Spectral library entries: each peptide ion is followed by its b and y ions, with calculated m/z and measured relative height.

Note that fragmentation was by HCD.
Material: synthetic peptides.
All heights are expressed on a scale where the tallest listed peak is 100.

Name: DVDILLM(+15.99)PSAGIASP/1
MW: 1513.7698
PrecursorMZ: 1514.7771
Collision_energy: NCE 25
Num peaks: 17
330.130 2 b3
443.214 7 b4
556.298 18 b5
602.314 6 y7
669.382 26 b6
699.367 100 y8
816.417 72 b7
846.403 17 y9
913.470 2 b8
959.487 4 y10
1000.502 2 b9
1071.539 10 b10
1072.571 3 y11
1128.561 9 b11
1241.645 13 b12
1312.682 9 b13
1399.714 10 b14

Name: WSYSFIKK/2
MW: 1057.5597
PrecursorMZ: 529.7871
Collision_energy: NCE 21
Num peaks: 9
147.113 29 y1
274.119 64 b2
275.208 14 y2
393.231 7 y6 2+
535.360 7 y4
622.392 29 y5
785.456 100 y6
872.488 71 y7
912.461 7 b7

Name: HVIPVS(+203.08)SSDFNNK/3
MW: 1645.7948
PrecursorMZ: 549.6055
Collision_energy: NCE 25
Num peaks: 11
224.139 1 b4 2+
237.135 84 b2
261.156 3 y2
350.219 100 b3
375.199 4 y3
447.271 2 b4
522.267 11 y4
546.340 7 b5
637.294 4 y5
724.326 5 y6
811.358 4 y7